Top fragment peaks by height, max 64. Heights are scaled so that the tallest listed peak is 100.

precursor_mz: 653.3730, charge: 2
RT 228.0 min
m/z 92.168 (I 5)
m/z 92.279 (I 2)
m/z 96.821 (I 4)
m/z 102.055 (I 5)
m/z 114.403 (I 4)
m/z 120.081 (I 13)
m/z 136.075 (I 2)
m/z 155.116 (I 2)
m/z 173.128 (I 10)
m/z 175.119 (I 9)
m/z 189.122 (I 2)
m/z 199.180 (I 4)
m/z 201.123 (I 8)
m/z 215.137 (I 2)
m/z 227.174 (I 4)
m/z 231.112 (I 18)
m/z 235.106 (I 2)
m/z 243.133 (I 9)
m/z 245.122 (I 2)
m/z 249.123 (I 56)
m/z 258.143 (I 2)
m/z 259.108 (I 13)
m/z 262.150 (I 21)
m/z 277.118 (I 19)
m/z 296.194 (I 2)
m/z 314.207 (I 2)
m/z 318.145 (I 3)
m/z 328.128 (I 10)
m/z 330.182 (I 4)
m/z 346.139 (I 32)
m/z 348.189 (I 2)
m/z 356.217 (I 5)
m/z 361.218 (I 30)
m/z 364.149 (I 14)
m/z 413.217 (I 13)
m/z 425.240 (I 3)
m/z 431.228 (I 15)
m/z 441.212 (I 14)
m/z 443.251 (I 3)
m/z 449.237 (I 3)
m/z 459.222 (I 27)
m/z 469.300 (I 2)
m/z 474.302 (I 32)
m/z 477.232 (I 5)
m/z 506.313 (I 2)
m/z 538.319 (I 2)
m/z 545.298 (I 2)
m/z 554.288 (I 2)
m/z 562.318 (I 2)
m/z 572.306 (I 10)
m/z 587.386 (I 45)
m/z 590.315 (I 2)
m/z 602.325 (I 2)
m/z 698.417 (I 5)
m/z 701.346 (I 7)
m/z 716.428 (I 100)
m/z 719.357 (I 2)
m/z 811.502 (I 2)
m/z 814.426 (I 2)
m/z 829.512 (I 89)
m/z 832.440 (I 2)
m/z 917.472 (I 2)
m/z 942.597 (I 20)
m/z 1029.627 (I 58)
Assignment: EFSLLELLVSR
Chance of being right: 0.99
Theoretical neutral mass: 1304.7340 Da | Precursor mass error: -2.0 ppm | Intensity explained: 86% | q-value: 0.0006 | Termini: one end was not made by the enzyme | Order not shown by the fragments: E1-F2
Labelled peaks:
  102.06 a1
  120.08 imm(F)
  173.13 int. SL-CO
  175.12 y1
  199.18 int. LL-CO
  201.12 int. SL
  215.14 int. LE-CO
  227.17 int. LL
  235.11 int. FS
  243.13 int. LE
  245.12 y2-NH3
  249.12 a2
  259.11 b2-H2O
  262.15 y2
  277.12 b2
  296.19 int. SLL-H2O
  314.21 int. SLL
  330.18 int. FSL-H2O
  346.14 b3-H2O
  348.19 int. FSL
  356.22 int. LLE
  361.22 y3
  364.15 b3
  443.25 int. SLLE
  449.24 a4
  459.22 b4-H2O
  469.30 int. LLEL
  474.30 y4
  477.23 b4
  506.31 y9-H2O++
  562.32 a5
  572.31 b5-H2O
  587.39 y5
  590.32 b5
  698.42 y6-H2O
  701.35 b6-H2O
  716.43 y6
  719.36 b6
  811.50 y7-H2O
  814.43 b7-H2O
  829.51 y7
  832.44 b7
  942.60 y8
  1029.63 y9

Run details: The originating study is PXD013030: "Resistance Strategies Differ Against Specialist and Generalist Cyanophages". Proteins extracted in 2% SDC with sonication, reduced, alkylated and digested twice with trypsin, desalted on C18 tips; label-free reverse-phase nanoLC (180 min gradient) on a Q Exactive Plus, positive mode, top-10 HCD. Conditions of this sample: organism: Synechococcus; treatment: uninfected. Enzyme: trypsin. Dissociation method: HCD.